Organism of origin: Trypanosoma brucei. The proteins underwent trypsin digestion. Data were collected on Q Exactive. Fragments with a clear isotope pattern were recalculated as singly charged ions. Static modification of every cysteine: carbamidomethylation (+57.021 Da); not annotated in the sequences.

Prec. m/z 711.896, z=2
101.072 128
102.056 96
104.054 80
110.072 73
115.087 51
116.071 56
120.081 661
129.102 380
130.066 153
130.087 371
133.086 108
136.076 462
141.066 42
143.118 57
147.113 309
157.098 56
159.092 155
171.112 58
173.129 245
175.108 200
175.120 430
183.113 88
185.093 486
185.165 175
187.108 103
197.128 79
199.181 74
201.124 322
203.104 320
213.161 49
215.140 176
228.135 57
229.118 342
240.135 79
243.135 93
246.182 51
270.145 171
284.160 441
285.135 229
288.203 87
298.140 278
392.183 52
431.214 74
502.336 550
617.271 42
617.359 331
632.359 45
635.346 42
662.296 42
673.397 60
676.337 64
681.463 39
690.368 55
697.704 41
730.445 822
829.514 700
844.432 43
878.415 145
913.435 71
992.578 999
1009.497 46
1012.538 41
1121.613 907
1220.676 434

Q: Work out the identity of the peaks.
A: 102.056 is imm(E), 136.076 is imm(Y), 173.129 is int TV-CO, 175.108 is a_2, 175.120 is y_1, 183.113 is int TV-H2O, 185.093 is b_2-H2O, 185.165 is int VL-CO, 197.128 is int TL-H2O, 201.124 is int TV, 203.104 is b_2, 213.161 is int VL, 215.140 is int TL, 229.118 is int VE, 284.160 is b_3-H2O, 288.203 is y_2, 392.183 is int VEY, 431.214 is b_4, 502.336 is y_4, 617.359 is y_5, 730.445 is y_6, 829.514 is y_7, 992.578 is y_8, 1121.613 is y_9, 1220.676 is y_10

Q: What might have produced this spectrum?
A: TTVEYVLDTLLR [0.99]

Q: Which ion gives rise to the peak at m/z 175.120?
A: Assignment for m/z 175.120: y_1, i.e. the last residue (R), charge 1+.

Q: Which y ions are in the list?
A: y1, y2, y4, y5, y6, y7, y8, y9 and y10.

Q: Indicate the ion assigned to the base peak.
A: m/z 992.578: y_8, the last 8 residues (YVLDTLLR), charge 1+.

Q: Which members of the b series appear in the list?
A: b2 and b4.